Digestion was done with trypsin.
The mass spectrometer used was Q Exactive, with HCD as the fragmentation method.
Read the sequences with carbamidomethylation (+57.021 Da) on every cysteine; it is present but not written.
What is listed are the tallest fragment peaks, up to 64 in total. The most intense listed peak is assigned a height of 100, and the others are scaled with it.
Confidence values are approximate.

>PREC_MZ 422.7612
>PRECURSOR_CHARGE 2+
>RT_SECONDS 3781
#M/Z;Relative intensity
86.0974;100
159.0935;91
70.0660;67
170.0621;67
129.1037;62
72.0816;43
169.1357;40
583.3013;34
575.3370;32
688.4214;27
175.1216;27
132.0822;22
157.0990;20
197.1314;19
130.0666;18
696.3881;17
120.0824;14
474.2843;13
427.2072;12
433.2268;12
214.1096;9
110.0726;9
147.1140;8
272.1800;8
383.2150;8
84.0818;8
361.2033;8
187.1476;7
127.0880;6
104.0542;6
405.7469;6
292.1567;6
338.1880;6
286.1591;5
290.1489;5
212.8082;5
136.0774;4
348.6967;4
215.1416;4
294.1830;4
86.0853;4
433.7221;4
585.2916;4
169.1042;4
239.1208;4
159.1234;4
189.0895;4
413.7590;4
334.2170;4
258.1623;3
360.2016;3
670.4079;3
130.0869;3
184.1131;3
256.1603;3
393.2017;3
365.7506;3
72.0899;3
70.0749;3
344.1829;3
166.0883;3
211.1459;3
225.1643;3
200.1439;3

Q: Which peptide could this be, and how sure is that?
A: GVLTLWR 0.98

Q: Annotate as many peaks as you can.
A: y1 = 175.1216, y2 = 361.2033, y3 = 474.2843, y4 = 575.3370, y5 = 688.4214, b2 = 157.0990, y5-H2O = 670.4079, a2 = 129.1037, precursor-H2O²⁺ = 413.7590, int. LT-CO = 187.1476, int. LT-H2O = 197.1314, int. LT = 215.1416, imm. V = 72.0816, imm. L/I = 86.0974, imm. W = 159.0935

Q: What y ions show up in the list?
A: y1, y2, y3, y4 and y5.

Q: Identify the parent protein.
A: Mitochondrial 2-oxoglutarate/malate carrier protein (SLC25A11, Q02978), residues 176 to 182.